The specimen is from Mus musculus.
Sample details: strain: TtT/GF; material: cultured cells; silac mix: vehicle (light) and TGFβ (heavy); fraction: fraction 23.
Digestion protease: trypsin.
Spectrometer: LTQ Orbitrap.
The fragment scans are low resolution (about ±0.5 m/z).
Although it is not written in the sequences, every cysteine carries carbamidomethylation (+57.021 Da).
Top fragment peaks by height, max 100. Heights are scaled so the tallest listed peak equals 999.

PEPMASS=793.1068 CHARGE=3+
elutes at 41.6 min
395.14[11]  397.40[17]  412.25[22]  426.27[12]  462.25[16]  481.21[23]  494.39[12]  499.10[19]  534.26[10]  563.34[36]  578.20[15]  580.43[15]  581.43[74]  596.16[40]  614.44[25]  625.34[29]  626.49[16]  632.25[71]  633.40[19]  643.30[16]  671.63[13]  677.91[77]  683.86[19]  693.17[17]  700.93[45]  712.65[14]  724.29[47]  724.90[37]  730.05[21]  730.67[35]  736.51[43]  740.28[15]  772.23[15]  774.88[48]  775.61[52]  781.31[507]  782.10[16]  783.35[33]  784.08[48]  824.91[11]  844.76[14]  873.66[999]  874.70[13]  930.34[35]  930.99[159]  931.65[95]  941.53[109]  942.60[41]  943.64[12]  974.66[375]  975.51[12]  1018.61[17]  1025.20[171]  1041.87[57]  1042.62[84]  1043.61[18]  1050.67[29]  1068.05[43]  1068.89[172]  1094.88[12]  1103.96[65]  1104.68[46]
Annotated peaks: 873.66: y17²⁺ | 974.66: y19²⁺ | 1068.89: y21²⁺ | 1025.20: y20²⁺ | 930.99: y18²⁺ | 632.25: b7 | 412.25: b5-H2O | 633.40: b7 isotope
Best match: GIASTSDPPTANIK(+6)PTPVVSTPSK(+6)
Certainty: probable
Lower-ranked matches: none in contention
Modified residues: a heavy SILAC label on K14 and a heavy SILAC label on K24
Formula: C91[13C]12H173N27O36
Bond coverage: 5 of 23
Protein: Nucleoprotein TPR (Tpr, F6ZDS4)
Location: 1727-1750